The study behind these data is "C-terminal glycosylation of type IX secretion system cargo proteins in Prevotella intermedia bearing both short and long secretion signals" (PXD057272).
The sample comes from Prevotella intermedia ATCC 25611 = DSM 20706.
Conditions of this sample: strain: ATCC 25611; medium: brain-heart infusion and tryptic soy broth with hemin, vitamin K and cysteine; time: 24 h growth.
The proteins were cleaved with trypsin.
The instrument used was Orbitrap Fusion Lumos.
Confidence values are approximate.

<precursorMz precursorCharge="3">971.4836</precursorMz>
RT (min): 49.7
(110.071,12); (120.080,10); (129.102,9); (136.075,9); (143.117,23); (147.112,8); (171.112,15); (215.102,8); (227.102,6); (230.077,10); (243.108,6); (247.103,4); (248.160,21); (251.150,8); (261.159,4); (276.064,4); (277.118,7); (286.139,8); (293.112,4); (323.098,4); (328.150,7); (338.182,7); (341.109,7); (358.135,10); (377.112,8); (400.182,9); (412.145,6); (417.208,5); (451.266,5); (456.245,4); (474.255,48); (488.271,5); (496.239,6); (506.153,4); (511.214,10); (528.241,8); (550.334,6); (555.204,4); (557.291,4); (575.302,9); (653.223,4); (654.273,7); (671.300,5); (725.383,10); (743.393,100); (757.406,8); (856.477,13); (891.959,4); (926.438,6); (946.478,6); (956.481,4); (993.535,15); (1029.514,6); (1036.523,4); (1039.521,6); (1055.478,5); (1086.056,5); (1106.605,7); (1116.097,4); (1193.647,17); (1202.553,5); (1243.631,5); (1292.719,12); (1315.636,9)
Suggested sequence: no confident match